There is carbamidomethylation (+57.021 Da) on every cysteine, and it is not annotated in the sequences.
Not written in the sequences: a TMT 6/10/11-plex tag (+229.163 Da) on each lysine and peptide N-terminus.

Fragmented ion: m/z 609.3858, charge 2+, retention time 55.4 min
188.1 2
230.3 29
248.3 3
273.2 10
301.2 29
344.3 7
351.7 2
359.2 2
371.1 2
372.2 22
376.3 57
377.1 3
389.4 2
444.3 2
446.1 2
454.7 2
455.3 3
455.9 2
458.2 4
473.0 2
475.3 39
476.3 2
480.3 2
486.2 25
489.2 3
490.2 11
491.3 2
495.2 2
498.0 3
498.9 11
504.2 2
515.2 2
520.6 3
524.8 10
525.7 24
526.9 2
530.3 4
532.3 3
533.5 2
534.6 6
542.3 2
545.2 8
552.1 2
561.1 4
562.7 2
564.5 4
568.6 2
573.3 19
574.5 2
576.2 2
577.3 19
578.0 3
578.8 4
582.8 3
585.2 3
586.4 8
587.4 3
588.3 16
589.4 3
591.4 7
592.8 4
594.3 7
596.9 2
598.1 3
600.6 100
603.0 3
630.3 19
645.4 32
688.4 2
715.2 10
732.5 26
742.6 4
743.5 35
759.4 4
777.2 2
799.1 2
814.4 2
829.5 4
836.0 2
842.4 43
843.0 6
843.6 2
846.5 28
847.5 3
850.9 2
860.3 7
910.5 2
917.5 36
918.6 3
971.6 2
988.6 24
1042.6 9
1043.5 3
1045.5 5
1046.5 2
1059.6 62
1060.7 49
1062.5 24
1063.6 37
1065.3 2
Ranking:
1) AANSGIVK: 0.99
Mods: only the fixed ones | Taxon: Paratrimastix pyriformis | Order not shown by the fragments: none
Annotation:
ion	m/z
precursor-H2O(2+)	600.6
y1	376.3
b7	842.4
y2	475.3
y7	917.5
b6	743.5
y4	645.4
b1	301.2
y6	846.5
y5	732.5
b3	486.2
b2	372.2
b4	573.3
b5	630.3
y3	588.3
a1	273.2
a2	344.3
y6-NH3	829.5
y1 M+1	377.1
y6 M+1	847.5
y3 M+1	589.4
y7 M+1	918.6
y2 M+1	476.3
b4 M+1	574.5

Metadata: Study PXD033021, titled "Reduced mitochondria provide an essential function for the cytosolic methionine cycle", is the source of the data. Sample source (organism): Paratrimastix pyriformis. Conditions of this sample: material: cells; tmt channels: differential centrifugation subcellular fractions (LOPIT). Cleavage enzyme: trypsin. Fragmentation: CID; instrument: Orbitrap Fusion. Fragment tolerance: 0.5 m/z.